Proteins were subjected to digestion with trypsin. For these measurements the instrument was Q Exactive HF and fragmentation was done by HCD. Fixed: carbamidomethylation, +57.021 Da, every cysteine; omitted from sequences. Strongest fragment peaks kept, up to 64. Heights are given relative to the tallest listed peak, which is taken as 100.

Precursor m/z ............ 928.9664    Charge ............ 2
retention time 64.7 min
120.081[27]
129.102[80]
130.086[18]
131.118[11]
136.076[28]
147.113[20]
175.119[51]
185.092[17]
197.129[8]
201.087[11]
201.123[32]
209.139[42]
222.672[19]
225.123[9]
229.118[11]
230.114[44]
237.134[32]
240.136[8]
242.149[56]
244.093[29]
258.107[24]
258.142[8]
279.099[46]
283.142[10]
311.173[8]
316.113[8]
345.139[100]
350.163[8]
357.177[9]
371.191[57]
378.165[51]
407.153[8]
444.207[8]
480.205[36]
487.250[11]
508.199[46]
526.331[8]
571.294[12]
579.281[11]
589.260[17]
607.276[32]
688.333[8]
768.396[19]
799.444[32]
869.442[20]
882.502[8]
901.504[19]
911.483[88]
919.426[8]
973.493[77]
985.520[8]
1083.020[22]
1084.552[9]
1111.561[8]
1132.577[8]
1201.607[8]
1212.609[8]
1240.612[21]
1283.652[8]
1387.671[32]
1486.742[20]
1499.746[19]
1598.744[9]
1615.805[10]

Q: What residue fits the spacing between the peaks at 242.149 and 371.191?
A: Difference 129.042, in line with glutamate (E) (residue mass 129.043).

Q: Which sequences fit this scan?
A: IQEVFEELTHQVQEK
Chance of being right: 99%

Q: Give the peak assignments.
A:
  147.113 y1 +K
  768.396 y6
  869.442 y7 +T
  1111.561 y9 +EL
  1240.612 y10 +E
  1387.671 y11 +F
  1486.742 y12 +V
  1615.805 y13 +E
  242.149 b2 +IQ
  371.191 b3 +E
  129.102 y1-H2O
  130.086 y1-NH3
  258.142 y2-H2O
  1598.744 y13-NH3
  225.123 b2-NH3
  357.177 int QEV
  120.081 imm. F

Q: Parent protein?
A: Protein EURL homolog (Eurl, Q9D7G4), residues 234 to 248; number of other genes with the same peptide: 1.

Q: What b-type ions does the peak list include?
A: b2 and b3.

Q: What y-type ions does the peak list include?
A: y1, y6, y7, y9, y10, y11, y12 and y13.

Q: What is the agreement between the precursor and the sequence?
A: The calculated value is m/z 928.9731, and the resulting error is -7.2 ppm.